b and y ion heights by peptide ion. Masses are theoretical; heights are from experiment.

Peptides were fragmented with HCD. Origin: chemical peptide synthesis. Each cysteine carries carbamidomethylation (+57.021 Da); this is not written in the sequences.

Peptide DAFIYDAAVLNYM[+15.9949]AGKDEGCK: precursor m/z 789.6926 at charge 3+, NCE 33
147.113 (91.5) [y1],
187.071 (91.0) [b2],
307.143 (38.0) [y2],
334.140 (84.0) [b3],
364.165 (76.8) [y3],
447.224 (25.3) [b4],
493.208 (76.9) [y4],
587.747 (32.7) [y10^2],
608.234 (42.0) [y5],
644.768 (57.4) [y11^2],
701.310 (71.4) [y12^2],
750.845 (68.2) [y13^2],
786.363 (36.6) [y14^2],
793.351 (96.9) [y7],
796.351 (27.2) [b7],
821.882 (53.9) [y15^2],
864.388 (100.0) [y8],
960.927 (36.9) [y17^2],
1174.487 (56.1) [y10],
1288.530 (83.2) [y11],
1401.614 (83.1) [y12]

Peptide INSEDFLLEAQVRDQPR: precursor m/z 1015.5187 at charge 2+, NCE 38
175.119 (54.0) [y1],
228.134 (36.0) [b2],
272.172 (35.0) [y2],
315.166 (12.1) [b3],
400.230 (100.0) [y3],
444.209 (3.2) [b4],
485.265 (29.9) [y8^2],
515.257 (17.5) [y4],
549.786 (4.2) [y9^2],
559.236 (10.6) [b5],
606.328 (4.9) [y10^2],
662.870 (9.9) [y11^2],
671.358 (2.7) [y5],
706.304 (8.6) [b6],
736.404 (71.1) [y12^2],
770.427 (2.9) [y6],
793.918 (9.4) [y13^2],
819.388 (4.5) [b7],
901.955 (6.0) [y15^2],
958.977 (6.3) [y16^2],
969.522 (8.4) [y8],
1098.565 (6.2) [y9],
1211.649 (8.5) [y10],
1324.733 (2.6) [y11],
1515.780 (3.2) [b13],
1630.807 (19.9) [b14]

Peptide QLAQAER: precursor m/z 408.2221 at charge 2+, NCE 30
175.119 (32.9) [y1],
242.150 (3.2) [b2],
304.162 (6.0) [y2],
313.187 (5.4) [b3],
375.199 (43.0) [y3],
503.257 (25.4) [y4],
574.294 (100.0) [y5],
687.378 (5.6) [y6]

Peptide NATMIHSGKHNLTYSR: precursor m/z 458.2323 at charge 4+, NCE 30
175.119 (29.1) [y1],
186.087 (14.4) [b2],
425.214 (49.1) [y3],
433.890 (71.4) [y11^3],
445.728 (50.9) [y7^2],
471.585 (44.1) [y12^3],
515.265 (82.0) [y13^3],
526.262 (85.0) [y4],
548.947 (100.0) [y14^3],
572.626 (27.0) [y15^3],
581.802 (72.7) [y10^2],
639.346 (34.4) [y5],
650.331 (68.7) [y11^2],
706.873 (25.4) [y12^2],
753.389 (21.2) [y6]

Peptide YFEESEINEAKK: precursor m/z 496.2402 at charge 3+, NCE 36
147.113 (28.9) [y1],
275.208 (40.8) [y2],
295.169 (1.4) [y5^2],
311.139 (28.9) [b2],
346.245 (44.5) [y3],
351.711 (5.6) [y6^2],
416.232 (1.2) [y7^2],
440.182 (9.9) [b3],
459.748 (12.1) [y8^2],
475.287 (29.8) [y4],
524.269 (2.4) [y9^2],
569.224 (4.9) [b4],
588.791 (4.0) [y10^2],
589.330 (100.0) [y5],
656.256 (3.4) [b5],
662.325 (2.6) [y11^2],
702.414 (59.1) [y6],
831.457 (19.5) [y7],
918.489 (58.0) [y8],
1047.532 (32.7) [y9],
1176.574 (5.4) [y10]

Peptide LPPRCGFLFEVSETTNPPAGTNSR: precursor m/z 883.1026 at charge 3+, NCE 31
175.119 (5.6) [y1],
211.144 (5.2) [b2],
351.680 (6.2) [y7^2],
376.194 (5.0) [y3],
400.206 (45.4) [y8^2],
414.713 (3.5) [b7^2],
471.255 (3.3) [b8^2],
534.263 (6.7) [y5],
544.789 (4.9) [b9^2],
605.300 (4.6) [y6],
609.310 (12.5) [b10^2],
658.845 (8.1) [b11^2],
702.353 (32.0) [y7],
702.361 (32.0) [b12^2],
766.882 (5.2) [b13^2],
780.368 (2.5) [y15^2],
799.406 (100.0) [y8],
817.406 (4.3) [b14^2],
828.419 (7.8) [b7],
913.449 (23.9) [y9],
941.503 (6.2) [b8],
1014.496 (14.3) [y10],
1088.571 (6.0) [b9],
1115.544 (9.7) [y11],
1217.614 (12.7) [b10],
1244.587 (3.5) [y12],
1316.682 (6.4) [b11],
1331.619 (8.5) [y13],
1430.687 (3.2) [y14],
1532.757 (4.7) [b13]

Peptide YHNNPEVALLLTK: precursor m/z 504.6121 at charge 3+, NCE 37
147.113 (14.6) [y1],
248.160 (43.3) [y2],
265.111 (1.1) [b4^2],
301.130 (55.9) [b2],
313.638 (5.1) [b5^2],
361.245 (29.4) [y3],
378.159 (4.1) [b6^2],
415.172 (23.7) [b3],
427.693 (1.7) [b7^2],
463.212 (1.3) [b8^2],
474.329 (24.2) [y4],
492.310 (1.0) [y9^2],
529.215 (100.0) [b4],
587.413 (18.3) [y5],
626.268 (7.1) [b5],
658.450 (36.9) [y6],
755.311 (20.9) [b6],
757.518 (24.6) [y7],
854.379 (2.3) [b7],
886.561 (2.8) [y8],
925.416 (2.7) [b8]

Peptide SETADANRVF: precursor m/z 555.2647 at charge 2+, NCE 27
166.086 (18.1) [y1],
217.082 (91.3) [b2],
265.155 (6.0) [y2],
318.130 (30.0) [b3],
389.167 (4.8) [b4],
396.704 (2.1) [y7^2],
421.256 (7.5) [y3],
423.191 (14.2) [b8^2],
447.227 (18.6) [y8^2],
472.725 (4.3) [b9^2],
504.194 (4.8) [b5],
511.749 (1.2) [y9^2],
535.299 (23.5) [y4],
575.231 (1.5) [b6],
606.336 (43.6) [y5],
689.274 (0.4) [b7],
721.363 (100.0) [y6],
792.400 (65.1) [y7],
845.375 (11.7) [b8],
893.448 (95.1) [y8],
944.443 (9.6) [b9],
1022.490 (0.7) [y9]